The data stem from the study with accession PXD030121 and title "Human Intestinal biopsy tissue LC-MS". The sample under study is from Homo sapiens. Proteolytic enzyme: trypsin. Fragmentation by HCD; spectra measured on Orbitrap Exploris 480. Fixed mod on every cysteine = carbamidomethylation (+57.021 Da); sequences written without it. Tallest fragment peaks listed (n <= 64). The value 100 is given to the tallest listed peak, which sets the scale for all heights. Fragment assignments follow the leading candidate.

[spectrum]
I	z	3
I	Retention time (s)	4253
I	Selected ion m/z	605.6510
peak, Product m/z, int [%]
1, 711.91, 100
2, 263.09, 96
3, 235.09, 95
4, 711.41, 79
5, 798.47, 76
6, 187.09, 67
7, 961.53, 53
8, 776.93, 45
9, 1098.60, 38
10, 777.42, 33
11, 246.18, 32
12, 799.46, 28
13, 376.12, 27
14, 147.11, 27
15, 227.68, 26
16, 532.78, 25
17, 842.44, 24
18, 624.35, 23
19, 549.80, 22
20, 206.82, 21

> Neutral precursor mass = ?
It comes to 1813.931 Da, via (m/z − 1.00728) × 3.

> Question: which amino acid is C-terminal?
Lysine, i.e. K.

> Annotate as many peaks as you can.
- y12++ iso1, 711.91
- b2+, 263.09
- a2+, 235.09
- y12++, 711.41
- y7+, 798.47
- y8+, 961.53
- y13++, 776.93
- y9+, 1098.60
- y2+, 246.18
- b3-H2O+, 376.12
- y1+, 147.11
- y14++, 842.44
- y9++, 549.80

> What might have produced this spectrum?
1) MMMPIIHYPNEVIVK | firm, 99%

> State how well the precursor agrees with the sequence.
The calculated m/z is 605.6504, so the error is +1.0 ppm.

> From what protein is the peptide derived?
NAD(P)H oxidoreductase RTN4IP1, mitochondrial (RTN4IP1, Q8WWV3), residues 63 to 77.

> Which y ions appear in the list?
y1, y2, y7, y8, y9, y12, y13 and y14.